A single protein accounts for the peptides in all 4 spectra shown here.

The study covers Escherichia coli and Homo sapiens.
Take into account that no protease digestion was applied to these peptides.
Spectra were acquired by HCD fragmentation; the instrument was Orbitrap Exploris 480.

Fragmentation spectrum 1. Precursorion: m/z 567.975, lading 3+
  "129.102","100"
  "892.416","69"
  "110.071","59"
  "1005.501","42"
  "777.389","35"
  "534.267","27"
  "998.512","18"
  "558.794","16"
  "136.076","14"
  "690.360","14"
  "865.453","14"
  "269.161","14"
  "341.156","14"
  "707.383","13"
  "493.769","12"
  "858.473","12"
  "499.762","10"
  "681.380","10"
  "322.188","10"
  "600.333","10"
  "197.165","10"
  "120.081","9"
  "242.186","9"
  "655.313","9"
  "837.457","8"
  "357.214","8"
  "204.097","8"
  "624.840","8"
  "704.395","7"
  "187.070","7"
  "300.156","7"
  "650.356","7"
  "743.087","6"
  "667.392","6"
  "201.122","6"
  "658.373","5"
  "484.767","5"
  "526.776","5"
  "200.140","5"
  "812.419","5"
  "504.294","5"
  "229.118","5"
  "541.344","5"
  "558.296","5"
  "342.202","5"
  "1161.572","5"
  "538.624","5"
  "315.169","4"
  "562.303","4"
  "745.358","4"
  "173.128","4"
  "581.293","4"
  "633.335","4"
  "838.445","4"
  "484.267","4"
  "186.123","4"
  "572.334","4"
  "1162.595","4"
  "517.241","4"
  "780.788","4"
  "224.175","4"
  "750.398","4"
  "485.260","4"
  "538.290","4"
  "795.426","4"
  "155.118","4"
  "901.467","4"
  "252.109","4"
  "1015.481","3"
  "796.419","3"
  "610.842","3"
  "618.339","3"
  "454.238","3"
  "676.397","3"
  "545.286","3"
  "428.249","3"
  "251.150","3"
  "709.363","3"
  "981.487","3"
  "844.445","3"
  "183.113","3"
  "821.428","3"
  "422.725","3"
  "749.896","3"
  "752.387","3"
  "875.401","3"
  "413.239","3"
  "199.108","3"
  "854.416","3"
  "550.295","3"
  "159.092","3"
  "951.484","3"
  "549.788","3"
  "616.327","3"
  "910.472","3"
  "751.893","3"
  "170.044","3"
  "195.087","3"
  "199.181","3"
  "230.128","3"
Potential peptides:
  KADIIYPGHGPVIHNA - high
Peak annotations: immonium H 110.071 | y10 998.512 | immonium Y 136.076 | y7-NH3 690.360 | y3 341.156 | y7 707.383 | b8 858.473 | y10^2 499.762 | b13^2 681.380 | y2 204.097 | b12^2 624.840 | b6 704.395 | y2-NH3 187.070 | int. ADI 300.156 | y6 650.356 | b10^2 526.776 | b2 200.140 | b5 541.344 | int. DII 342.202 | y11 1161.572 | b3 315.169 | precursor-NH3^3 562.303 | y11^2 581.293 | y6-NH3 633.335 | y9 901.467 | int. GHG 252.109 | y4 454.238 | a6 676.397 | int. PGHGPV 545.286 | b4 428.249 | y10-NH3 981.487 | y8 844.445 | b2-NH3 183.113 | y8^2 422.725 | int. ADII 413.239 | b12-NH3^2 616.327 | y14^2 751.893

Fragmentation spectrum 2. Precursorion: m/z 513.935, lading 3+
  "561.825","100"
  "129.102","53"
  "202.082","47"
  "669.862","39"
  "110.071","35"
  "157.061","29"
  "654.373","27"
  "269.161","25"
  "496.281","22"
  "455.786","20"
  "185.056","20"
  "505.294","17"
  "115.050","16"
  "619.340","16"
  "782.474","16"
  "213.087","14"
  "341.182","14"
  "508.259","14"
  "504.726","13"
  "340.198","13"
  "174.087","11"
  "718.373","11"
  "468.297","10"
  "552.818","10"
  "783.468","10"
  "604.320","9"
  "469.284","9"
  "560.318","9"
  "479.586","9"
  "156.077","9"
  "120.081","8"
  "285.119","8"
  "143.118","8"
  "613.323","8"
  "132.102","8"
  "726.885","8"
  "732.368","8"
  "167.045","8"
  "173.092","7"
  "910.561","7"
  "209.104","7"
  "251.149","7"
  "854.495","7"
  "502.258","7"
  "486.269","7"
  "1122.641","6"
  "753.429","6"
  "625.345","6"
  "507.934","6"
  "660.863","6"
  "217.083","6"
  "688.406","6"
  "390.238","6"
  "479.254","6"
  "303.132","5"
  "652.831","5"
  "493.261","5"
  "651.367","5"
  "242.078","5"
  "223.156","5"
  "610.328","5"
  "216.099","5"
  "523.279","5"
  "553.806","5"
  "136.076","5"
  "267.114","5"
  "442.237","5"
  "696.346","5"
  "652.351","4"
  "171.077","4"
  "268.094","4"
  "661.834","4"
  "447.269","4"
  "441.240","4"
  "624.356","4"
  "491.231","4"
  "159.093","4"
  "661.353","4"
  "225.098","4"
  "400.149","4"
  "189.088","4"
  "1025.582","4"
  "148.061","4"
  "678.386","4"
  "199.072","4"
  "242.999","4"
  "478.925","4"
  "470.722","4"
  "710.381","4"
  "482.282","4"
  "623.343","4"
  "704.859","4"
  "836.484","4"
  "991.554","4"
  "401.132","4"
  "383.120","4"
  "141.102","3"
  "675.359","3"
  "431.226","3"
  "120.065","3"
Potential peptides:
  SNTDPDKKWKAHL - high
Peak annotations: y9^2 561.825 | b2 202.082 | y11^2 669.862 | immonium H 110.071 | y5 654.373 | y2 269.161 | y7^2 455.786 | b2-NH3 185.056 | y10^2 619.340 | y6 782.474 | int. DP 213.087 | int. PDK 341.182 | precursor-NH3^3 508.259 | y3 340.198 | a2 174.087 | y12-NH3^2 718.373 | y4 468.297 | y9-H2O^2 552.818 | b3-H2O 285.119 | y1 132.102 | y12^2 726.885 | y7 910.561 | int. AH 209.104 | y2-H2O 251.149 | y9 1122.641 | precursor-H2O^3 507.934 | y11-H2O^2 660.863 | int. TD 217.083 | b3 303.132 | y10-H2O^2 610.328 | int. NT 216.099 | int. WKAH 523.279 | b12-NH3^2 696.346 | y7-NH3^2 447.269 | immonium W 159.093 | y11-NH3^2 661.353 | b4-H2O 400.149 | int. TD-CO 189.088 | y8 1025.582 | int. TD-H2O 199.072 | b12^2 704.859 | b4-NH3 401.132

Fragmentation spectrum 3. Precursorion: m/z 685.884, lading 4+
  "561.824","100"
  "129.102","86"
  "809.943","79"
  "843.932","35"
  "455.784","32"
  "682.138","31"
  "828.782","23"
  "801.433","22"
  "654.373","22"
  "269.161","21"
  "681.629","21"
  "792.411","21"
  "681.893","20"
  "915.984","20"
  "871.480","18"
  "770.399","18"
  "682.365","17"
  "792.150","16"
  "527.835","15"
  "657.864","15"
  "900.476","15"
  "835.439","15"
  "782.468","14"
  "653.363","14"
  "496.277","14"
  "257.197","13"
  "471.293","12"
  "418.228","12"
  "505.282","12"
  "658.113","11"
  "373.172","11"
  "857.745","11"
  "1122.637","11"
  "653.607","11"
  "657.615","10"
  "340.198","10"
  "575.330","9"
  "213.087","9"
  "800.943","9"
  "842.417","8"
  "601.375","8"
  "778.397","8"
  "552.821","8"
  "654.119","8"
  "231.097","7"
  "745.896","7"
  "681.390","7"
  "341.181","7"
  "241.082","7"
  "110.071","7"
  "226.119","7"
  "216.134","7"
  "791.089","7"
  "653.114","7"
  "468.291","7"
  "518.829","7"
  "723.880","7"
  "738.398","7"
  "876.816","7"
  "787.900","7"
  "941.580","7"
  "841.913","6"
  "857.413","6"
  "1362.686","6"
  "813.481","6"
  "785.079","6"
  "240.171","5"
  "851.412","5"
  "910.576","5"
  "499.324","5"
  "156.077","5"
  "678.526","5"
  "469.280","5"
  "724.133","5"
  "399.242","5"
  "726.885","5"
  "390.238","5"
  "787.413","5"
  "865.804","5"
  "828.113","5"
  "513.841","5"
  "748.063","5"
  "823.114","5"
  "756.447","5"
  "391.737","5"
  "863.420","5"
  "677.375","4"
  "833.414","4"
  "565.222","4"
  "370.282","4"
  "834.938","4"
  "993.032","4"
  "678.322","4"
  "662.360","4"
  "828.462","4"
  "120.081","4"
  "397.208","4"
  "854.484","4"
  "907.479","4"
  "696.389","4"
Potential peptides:
  KKLEKEGKIFSNTDPDKKWKAHL - high
Peak annotations: y9^2 561.824 | b2^2 129.102 | b14^2 809.943 | y14^2 843.932 | y7^2 455.784 | y21^3 828.782 | b14-NH3^2 801.433 | y5 654.373 | y2 269.161 | precursor-NH3^4 681.629 | b16^2 915.984 | y22^3 871.480 | y13^2 770.399 | b9^2 527.835 | y15^2 900.476 | y6 782.468 | b2 257.197 | b8^2 471.293 | y9 1122.637 | y3 340.198 | int. DP 213.087 | b14-H2O^2 800.943 | b10^2 601.375 | y9-H2O^2 552.821 | int. PDK 341.181 | immonium H 110.071 | y20^3 791.089 | y4 468.291 | b9-H2O^2 518.829 | b8 941.580 | b7 813.481 | b2-NH3 240.171 | b4 499.324 | int. PDKK 469.280 | y12^2 726.885 | y19^3 748.063 | y6^2 391.737 | b3 370.282 | y17^2 993.032 | y17^3 662.360 | immonium F 120.081 | b16-NH3^2 907.479 | b18^3 696.389

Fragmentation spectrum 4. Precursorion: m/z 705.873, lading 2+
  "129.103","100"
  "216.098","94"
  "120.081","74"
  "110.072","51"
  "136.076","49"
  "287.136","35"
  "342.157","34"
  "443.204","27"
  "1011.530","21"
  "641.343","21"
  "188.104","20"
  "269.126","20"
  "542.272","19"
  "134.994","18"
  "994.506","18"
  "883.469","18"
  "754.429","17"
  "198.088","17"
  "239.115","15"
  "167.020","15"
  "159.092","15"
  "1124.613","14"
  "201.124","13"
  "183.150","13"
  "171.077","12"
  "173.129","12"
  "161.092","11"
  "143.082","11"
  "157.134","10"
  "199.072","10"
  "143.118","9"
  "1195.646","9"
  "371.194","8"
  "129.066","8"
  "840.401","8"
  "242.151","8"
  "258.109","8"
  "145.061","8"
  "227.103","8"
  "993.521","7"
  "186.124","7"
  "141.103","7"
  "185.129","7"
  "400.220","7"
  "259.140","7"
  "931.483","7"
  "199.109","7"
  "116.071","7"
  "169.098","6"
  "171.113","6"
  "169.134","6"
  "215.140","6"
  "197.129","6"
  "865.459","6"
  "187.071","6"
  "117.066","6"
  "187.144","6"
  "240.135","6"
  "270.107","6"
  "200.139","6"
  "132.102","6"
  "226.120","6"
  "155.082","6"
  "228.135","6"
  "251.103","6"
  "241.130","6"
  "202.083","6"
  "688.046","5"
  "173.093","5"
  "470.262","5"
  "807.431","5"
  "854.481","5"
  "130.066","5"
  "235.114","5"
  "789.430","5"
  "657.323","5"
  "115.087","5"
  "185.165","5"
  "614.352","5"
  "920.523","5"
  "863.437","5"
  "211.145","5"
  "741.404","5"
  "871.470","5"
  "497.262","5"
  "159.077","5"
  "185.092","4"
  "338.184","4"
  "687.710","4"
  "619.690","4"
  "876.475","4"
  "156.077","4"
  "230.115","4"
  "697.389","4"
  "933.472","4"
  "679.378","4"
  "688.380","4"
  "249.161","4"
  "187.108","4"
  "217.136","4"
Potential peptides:
  NTAIQEIVVTHW - high
Peak annotations: b2 216.098 | immonium H 110.072 | b3 287.136 | y2 342.157 | y3 443.204 | y8 1011.530 | y5 641.343 | a2 188.104 | b3-H2O 269.126 | y4 542.272 | y8-NH3 994.506 | y7 883.469 | y6 754.429 | b2-H2O 198.088 | int. TH 239.115 | immonium W 159.092 | y9 1124.613 | int. VT 201.124 | int. VT-CO 173.129 | int. AI-CO 157.134 | b2-NH3 199.072 | y10 1195.646 | int. IQE 371.194 | int. IQ 242.151 | int. QE 258.109 | y8-H2O 993.521 | int. AI 185.129 | b4 400.220 | a3 259.140 | y7-H2O 865.459 | b3-NH3 270.107 | int. TA-H2O 155.082 | int. TA 173.093 | int. QEIV 470.262 | b6 657.323 | y8-H2O^2 497.262 | int. VTH 338.184 | int. QE-CO 230.115

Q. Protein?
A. Endoribonuclease LACTB2 (LACTB2, Q53H82, Homo sapiens).

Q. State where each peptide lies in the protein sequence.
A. NTAIQEIVVTHW (67-78), KADIIYPGHGPVIHNA (191-206), KKLEKEGKIFSNTDPDKKWKAHL (266-288), SNTDPDKKWKAHL (276-288).

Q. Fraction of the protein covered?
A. Coverage = 51/288 residues = 18%.